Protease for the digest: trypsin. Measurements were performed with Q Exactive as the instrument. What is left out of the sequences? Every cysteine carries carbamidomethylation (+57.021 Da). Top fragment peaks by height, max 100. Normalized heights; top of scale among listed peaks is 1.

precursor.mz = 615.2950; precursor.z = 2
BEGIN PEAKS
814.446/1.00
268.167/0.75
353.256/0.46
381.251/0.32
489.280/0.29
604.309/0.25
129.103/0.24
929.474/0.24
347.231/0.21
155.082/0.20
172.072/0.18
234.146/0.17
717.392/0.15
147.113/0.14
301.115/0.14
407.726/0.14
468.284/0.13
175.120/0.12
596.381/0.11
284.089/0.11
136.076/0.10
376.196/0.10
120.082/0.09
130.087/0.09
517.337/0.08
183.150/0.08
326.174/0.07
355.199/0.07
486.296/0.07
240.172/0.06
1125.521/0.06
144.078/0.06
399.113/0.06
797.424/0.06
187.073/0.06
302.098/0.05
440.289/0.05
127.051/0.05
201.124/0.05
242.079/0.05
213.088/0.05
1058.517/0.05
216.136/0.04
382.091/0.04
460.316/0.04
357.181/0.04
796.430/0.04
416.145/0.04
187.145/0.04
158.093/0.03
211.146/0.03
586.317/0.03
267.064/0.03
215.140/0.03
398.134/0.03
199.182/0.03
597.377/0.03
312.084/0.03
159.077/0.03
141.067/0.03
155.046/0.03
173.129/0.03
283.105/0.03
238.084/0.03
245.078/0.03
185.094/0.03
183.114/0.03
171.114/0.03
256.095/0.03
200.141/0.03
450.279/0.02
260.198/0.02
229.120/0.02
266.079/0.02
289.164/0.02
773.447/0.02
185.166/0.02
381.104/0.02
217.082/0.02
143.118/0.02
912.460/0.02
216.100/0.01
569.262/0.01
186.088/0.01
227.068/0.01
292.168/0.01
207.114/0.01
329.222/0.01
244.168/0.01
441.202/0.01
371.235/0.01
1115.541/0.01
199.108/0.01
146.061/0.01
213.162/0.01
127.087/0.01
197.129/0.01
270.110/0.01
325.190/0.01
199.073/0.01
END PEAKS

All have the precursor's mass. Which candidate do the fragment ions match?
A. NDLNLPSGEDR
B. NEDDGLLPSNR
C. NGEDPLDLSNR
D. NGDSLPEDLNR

Best fit: C
b and y ion matches: 2 for A, 4 for B, 14 for C and 5 for D.

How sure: secure
Annotation: 814.446 = y7; 489.280 = y4; 604.309 = y5; 929.474 = y8; 172.072 = b2; 717.392 = y6; 301.115 = b3; 407.726 = y7 2+; 175.120 = y1; 284.089 = b3-NH3; 376.196 = y3; 326.174 = int. DPL; 144.078 = a2; 399.113 = b4-NH3; 797.424 = y7-NH3; 302.098 = int. GED; 1058.517 = y9; 796.430 = y7-H2O; 416.145 = b4; 158.093 = y1-NH3; 398.134 = b4-H2O; 155.046 = b2-NH3; 283.105 = b3-H2O; 289.164 = y2; 441.202 = int. DPLD; 1115.541 = y10